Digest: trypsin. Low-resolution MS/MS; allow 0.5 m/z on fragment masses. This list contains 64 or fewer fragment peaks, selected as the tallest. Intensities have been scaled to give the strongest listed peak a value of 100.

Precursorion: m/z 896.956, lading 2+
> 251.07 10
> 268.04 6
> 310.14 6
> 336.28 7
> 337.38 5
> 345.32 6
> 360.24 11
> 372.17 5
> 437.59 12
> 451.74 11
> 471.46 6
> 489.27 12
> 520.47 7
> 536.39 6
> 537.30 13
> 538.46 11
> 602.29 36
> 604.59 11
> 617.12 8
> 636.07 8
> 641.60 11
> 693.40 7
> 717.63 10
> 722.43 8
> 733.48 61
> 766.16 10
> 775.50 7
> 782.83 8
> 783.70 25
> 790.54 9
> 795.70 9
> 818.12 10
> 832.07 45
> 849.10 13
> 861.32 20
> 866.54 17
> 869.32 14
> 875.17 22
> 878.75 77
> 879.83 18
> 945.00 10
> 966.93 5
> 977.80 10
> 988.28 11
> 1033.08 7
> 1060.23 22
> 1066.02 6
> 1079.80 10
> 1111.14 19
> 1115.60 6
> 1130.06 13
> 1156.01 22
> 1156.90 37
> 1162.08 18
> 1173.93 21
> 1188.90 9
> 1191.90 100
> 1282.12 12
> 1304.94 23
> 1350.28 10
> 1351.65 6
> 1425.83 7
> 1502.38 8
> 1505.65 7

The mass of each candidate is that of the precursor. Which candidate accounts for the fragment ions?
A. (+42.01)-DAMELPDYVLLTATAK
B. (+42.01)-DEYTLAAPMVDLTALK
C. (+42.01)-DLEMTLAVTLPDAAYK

A
The counts of b and y ions that match are 10 for A, 2 for B and 7 for C.

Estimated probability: 85%
Fragment ions:
- y6, 604.59
- y7, 717.63
- y11, 1191.90
- y12, 1304.94
- b3, 360.24
- b4, 489.27
- b5, 602.29
- b4-H2O, 471.46